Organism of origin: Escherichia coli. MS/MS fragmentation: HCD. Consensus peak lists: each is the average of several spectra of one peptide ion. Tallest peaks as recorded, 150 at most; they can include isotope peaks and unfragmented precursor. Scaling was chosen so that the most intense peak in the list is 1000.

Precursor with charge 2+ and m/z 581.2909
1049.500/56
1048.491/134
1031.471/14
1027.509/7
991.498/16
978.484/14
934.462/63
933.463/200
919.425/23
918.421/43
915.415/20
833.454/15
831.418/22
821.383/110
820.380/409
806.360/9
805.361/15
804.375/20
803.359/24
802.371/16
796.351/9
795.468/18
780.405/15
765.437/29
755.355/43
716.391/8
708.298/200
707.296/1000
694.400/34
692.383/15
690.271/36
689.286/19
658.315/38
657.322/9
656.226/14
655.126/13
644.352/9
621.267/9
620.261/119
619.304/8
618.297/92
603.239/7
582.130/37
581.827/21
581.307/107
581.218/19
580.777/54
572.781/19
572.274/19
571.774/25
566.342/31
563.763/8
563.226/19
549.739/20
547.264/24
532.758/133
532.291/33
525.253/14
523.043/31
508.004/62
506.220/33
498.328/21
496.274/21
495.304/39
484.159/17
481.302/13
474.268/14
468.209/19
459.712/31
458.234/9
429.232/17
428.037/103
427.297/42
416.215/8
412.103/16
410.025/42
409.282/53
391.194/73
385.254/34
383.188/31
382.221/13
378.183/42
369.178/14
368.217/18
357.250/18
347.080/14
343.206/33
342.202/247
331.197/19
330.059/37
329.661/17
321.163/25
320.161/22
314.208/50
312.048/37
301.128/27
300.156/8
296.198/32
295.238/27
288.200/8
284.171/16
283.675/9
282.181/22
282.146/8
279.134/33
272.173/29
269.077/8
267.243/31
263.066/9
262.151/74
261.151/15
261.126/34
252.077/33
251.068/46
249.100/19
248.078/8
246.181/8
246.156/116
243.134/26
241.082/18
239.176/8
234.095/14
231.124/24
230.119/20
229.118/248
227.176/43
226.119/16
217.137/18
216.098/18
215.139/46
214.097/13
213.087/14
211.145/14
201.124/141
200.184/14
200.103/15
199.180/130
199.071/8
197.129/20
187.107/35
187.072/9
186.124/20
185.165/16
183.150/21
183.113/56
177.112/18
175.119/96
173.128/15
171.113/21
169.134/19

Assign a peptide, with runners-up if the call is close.
LDLISNDESR [99%]

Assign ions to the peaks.
175.119: y1; 199.180: internal LI-CO; 200.184: internal LI-CO iso1; 201.124: a2; 227.176: internal LI; 229.118: b2; 230.119: b2 iso1; 262.151: y2; 314.208: a3; 342.202: b3; 343.206: b3 iso1; 391.194: y3; 429.232: internal DLIS; 458.234: y8-H2O++; 506.220: y4; 603.239: y5-NH3; 620.261: y5; 621.267: y5 iso1; 689.286: y6-H2O; 690.271: y6-NH3; 707.296: y6; 708.298: y6 iso1; 802.371: y7-H2O; 803.359: y7-NH3; 804.375: y7-NH3 iso1; 820.380: y7; 821.383: y7 iso1; 933.463: y8; 934.462: y8 iso1; 1031.471: y9-NH3; 1048.491: y9; 1049.500: y9 iso1